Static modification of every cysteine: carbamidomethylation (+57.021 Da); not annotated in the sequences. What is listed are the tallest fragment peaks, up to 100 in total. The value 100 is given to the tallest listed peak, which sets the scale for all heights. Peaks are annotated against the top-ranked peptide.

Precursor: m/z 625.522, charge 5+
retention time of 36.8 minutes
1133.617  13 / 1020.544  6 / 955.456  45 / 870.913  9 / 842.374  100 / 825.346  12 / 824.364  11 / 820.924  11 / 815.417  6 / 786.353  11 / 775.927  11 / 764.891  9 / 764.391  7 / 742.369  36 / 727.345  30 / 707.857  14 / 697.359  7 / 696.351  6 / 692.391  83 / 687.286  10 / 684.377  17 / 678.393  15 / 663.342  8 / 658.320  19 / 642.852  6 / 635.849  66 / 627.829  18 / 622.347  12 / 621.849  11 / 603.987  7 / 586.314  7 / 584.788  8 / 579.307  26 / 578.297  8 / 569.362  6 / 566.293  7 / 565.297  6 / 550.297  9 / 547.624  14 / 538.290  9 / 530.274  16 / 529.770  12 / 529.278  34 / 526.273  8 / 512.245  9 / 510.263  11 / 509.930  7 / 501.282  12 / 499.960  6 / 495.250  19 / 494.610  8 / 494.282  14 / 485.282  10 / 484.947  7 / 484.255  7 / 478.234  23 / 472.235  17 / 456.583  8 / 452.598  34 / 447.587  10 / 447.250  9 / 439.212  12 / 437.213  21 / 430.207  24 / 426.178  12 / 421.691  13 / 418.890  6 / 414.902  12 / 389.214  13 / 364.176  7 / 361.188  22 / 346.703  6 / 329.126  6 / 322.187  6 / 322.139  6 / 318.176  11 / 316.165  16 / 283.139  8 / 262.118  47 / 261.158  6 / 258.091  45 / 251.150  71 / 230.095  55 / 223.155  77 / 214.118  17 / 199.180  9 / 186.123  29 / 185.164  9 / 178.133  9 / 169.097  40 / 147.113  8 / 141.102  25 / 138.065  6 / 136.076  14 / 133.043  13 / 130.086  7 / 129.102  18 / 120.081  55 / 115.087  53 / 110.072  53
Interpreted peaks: 147.113: y1 | 261.158: y2 | 318.176: y3 | 389.214: y4 | 526.273: y5 | 727.345: y8 | 364.176: y8^2 | 842.374: y9 | 421.691: y9^2 | 955.456: y10 | 478.234: y10^2 | 584.788: y12^2 | 658.320: y13^2 | 439.212: y13^3 | 742.369: y15^2 | 495.250: y15^3 | 870.913: y17^2 | 251.150: b2 | 322.187: b3 | 437.213: b4 | 550.297: b5 | 815.417: b8 | 529.770: b10^2 | 579.307: b11^2 | 635.849: b12^2 | 692.391: b13^2 | 494.282: b14^3 | 820.924: b15^2 | 547.624: b15^3 | 129.102: y1-H2O | 130.086: y1-NH3 | 824.364: y9-H2O | 825.346: y9-NH3 | 223.155: a2 | 141.102: internal PA-CO | 169.097: internal PA | 186.123: internal NV-CO | 214.118: internal NV | 230.095: internal PC-CO | 258.091: internal PC | 262.118: internal FN | 316.165: internal PAF | 329.126: internal CPA | 361.188: internal FNV | 426.178: internal PCPA | 430.207: internal PAFN | 484.255: internal ILPC | 529.278: internal PAFNV | 687.286: internal PCPAFN | 110.072: Imm-H | 120.081: Imm-F | 133.043: Imm-C(cam)
Leading candidate: HIADLAGHKDVILPCPAFNVIN[Deamidated]GGSHAGNK (secure)
Molecular formula: C137H215N41O41S
Cleavages seen: 21 of 29
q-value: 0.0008
Residues whose order the peaks leave open: H1-I2, A6-H8, K9-D10, P16-A17, N19-V20, G23-S25

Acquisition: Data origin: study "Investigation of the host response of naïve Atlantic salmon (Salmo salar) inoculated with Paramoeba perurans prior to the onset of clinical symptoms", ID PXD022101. This one is from Salmo salar. Experimental condition: material: blood serum. Digestion was done with trypsin. The spectra come from Q Exactive, and fragmentation was by HCD.